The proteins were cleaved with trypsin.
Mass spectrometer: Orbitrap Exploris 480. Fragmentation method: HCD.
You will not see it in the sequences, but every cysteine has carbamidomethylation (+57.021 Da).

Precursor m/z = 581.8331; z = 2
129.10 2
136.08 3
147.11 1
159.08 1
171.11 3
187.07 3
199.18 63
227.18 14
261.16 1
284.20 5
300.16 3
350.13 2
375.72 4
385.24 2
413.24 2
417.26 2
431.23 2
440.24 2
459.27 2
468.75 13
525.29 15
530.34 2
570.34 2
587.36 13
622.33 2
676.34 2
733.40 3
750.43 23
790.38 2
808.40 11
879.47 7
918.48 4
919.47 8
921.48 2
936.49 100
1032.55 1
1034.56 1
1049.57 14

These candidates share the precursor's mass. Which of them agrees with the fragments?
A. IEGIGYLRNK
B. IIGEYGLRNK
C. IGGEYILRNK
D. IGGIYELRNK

Answer: B
Matching the b and y ions to the spectrum gives 10 for A, 16 for B, 7 for C and 7 for D.

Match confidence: 95%
Runners-up: LIGEYGLRNK (5%)
Assignments (best match): [(129.10, "y1-H2O"), (136.08, "immonium Y"), (147.11, "y1"), (159.08, "internal GE-CO"), (171.11, "internal IG"), (187.07, "internal GE"), (199.18, "a2"), (227.18, "b2"), (261.16, "y2"), (284.20, "b3"), (300.16, "internal IGE"), (350.13, "internal GEY"), (375.72, "y6(2+)"), (385.24, "a4"), (413.24, "b4"), (417.26, "y3"), (431.23, "y7-H2O(2+)"), (440.24, "y7(2+)"), (468.75, "y8(2+)"), (525.29, "y9(2+)"), (530.34, "y4"), (570.34, "y5-NH3"), (587.36, "y5"), (733.40, "y6-NH3"), (750.43, "y6"), (879.47, "y7"), (918.48, "y8-H2O"), (919.47, "y8-NH3"), (936.49, "y8"), (1032.55, "y9-NH3"), (1049.57, "y9")]